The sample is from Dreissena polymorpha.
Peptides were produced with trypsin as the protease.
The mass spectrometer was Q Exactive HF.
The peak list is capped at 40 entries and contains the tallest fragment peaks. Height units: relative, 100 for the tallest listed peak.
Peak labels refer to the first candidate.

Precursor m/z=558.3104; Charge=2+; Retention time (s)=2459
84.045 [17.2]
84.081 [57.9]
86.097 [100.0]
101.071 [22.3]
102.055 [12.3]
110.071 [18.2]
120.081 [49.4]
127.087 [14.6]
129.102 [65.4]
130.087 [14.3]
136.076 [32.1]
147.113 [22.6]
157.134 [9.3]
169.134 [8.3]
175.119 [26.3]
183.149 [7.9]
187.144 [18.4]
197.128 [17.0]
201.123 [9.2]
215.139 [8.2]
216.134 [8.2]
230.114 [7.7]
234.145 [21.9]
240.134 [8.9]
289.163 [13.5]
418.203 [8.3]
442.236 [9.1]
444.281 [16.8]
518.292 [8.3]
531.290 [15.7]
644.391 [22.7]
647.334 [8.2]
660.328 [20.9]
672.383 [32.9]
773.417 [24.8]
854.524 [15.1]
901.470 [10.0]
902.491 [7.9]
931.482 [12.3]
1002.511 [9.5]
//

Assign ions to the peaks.
175.12 = y1+ +R; 289.16 = y2+ +N; 418.20 = y3+ +E; 531.29 = y4+ +I; 660.33 = y5+ +E; 773.42 = y6+ +L; 901.47 = y7+ +Q; 1002.51 = y8+ +T; 215.14 = b2+ +LT; 442.24 = y7-H2O++; 197.13 = b2-H2O+; 187.14 = a2+; 84.05 = immonium E-H2O; 86.10 = immonium L/I; 101.07 = immonium Q; 102.06 = immonium E

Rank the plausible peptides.
LTQLEIENR
Estimated probability: 90%